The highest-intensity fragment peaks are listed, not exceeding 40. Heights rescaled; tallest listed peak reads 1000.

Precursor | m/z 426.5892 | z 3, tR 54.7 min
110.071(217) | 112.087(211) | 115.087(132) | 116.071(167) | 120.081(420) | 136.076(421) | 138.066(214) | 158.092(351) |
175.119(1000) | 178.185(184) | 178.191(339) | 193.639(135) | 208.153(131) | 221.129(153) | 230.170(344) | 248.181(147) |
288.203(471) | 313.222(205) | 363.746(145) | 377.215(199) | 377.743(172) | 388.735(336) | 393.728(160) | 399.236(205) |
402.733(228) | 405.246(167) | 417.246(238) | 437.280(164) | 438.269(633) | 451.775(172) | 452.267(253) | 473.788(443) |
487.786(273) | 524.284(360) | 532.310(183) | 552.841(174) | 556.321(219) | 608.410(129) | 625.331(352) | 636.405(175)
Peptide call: [TMT6plex]-RGPLTFTTR
Conf.: confident
Elemental formula: C54[13C]4H97N16[15N]O15 | Monoisotopic mass: 1276.7455 Da | Error: +0.2 ppm | Bonds covered: 5 of 8 | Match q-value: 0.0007 | Protein match: Myosin-14 (MYH14, Q7Z406) | Taxon: Homo sapiens | Order not fixed by the main ion series: G2-L4
Annotated peaks: 112.087 -> imm R-17; 120.081 -> imm F; 158.092 -> y1-17; 175.119 -> y1; 193.639 -> b1^2+; 230.170 -> tag ion; 377.215 -> y3; 377.743 -> b5^2+; 524.284 -> y4; 625.331 -> y5; 636.405 -> b4-17

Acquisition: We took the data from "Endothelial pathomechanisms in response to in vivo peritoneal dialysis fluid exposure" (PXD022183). Species of origin: Homo sapiens. Protease for the digest: trypsin. Run on Q Exactive, fragmented with HCD.